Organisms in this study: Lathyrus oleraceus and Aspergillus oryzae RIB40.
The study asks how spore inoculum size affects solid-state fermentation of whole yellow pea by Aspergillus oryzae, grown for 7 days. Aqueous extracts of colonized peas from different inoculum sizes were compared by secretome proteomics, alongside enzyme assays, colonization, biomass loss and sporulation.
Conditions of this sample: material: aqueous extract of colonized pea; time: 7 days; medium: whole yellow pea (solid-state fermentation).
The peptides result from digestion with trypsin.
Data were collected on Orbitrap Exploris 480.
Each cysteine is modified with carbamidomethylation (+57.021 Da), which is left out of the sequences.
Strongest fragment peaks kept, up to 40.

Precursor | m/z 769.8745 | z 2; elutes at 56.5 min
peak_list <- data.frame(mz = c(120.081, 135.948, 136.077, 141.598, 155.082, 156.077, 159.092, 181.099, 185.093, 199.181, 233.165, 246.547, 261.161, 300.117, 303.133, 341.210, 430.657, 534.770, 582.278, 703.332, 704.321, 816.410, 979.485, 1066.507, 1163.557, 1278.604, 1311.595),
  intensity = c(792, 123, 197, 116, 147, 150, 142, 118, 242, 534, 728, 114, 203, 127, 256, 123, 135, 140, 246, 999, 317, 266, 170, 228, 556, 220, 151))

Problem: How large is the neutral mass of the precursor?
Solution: Neutral mass: 1537.734 Da; formula: (m/z − 1.00728) × 2.

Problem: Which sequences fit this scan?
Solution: FLDPSYLPTNDEK (very high, 99%)

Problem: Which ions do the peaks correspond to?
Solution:
703.332	y6
120.081	immonium F
233.165	a2
1163.557	y10
816.410	y7
582.278	y10²⁺
185.093	int(PS)
1066.507	y9
1278.604	y11
261.161	b2
136.077	immonium Y
979.485	y8